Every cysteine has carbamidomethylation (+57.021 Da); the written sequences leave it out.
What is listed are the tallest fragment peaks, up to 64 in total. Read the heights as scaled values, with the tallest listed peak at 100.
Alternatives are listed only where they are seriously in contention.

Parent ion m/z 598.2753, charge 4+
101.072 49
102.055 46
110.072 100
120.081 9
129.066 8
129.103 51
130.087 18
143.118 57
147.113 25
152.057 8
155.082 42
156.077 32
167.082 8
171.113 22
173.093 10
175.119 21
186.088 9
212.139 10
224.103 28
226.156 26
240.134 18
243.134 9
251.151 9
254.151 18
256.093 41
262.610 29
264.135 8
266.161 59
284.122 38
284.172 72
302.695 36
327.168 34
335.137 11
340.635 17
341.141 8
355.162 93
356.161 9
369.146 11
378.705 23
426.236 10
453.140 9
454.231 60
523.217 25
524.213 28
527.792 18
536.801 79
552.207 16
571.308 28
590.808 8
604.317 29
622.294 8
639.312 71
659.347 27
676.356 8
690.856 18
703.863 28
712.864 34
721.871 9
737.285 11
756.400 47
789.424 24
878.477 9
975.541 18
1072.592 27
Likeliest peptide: VDS[Phospho]AVQGLEATS[Phospho]PPKESHIHK (95%)
Modifications: phosphorylation on S3 and phosphorylation on S12; Molecular formula: C96H158N28O39P2; Precursor mass error: +0.2 ppm; Bonds covered: 8 of 20
Annotation:
101.072 49 imm Q
102.055 46 imm E
110.072 100 imm H
120.081 9 unknown
129.066 8 unknown
129.103 51 y_1-H2O
130.087 18 y_1-NH3
143.118 57 internal AV-CO
147.113 25 y_1
152.057 8 unknown
155.082 42 internal AT-H2O
156.077 32 unknown
167.082 8 unknown
171.113 22 internal AV
173.093 10 internal AT
175.119 21 unknown
186.088 9 internal QG
212.139 10 unknown
224.103 28 unknown
226.156 26 internal PK
240.134 18 unknown
243.134 9 internal LE
251.151 9 internal HI
254.151 18 unknown
256.093 41 unknown
262.610 29 unknown
264.135 8 unknown
266.161 59 y_2-H2O
284.122 38 b_3-H3PO4
284.172 72 y_2
302.695 36 unknown
327.168 34 unknown
335.137 11 unknown
340.635 17 unknown
341.141 8 unknown
355.162 93 b_4-H3PO4
356.161 9 b_4-H3PO4 isotope
369.146 11 unknown
378.705 23 unknown
426.236 10 unknown
453.140 9 b_4
454.231 60 b_5-H3PO4
523.217 25 unknown
524.213 28 a_5
527.792 18 y_9-H2O^2
536.801 79 y_9^2
552.207 16 b_5
571.308 28 y_10-H3PO4^2
590.808 8 unknown
604.317 29 y_5-NH3
622.294 8 unknown
639.312 71 b_7-H3PO4
659.347 27 unknown
676.356 8 unknown
690.856 18 unknown
703.863 28 unknown
712.864 34 unknown
721.871 9 y_13-H3PO4^2
737.285 11 b_7
756.400 47 unknown
789.424 24 unknown
878.477 9 y_7
975.541 18 y_8
1072.592 27 y_9

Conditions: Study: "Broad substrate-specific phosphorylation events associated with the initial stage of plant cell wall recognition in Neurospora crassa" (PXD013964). The analysed material came from Neurospora crassa. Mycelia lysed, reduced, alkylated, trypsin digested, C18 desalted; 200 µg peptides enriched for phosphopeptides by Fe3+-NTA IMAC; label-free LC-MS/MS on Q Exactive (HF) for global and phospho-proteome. Sample conditions: strain: FGSC 2489; genotype: wild type; medium: Vogel's salts, pre-grown on 2% sucrose; treatment: D-galacturonic acid + L-rhamnose; dose: 1 mM each; time: 2 minute; extract: IMAC phosphopeptide enrichment.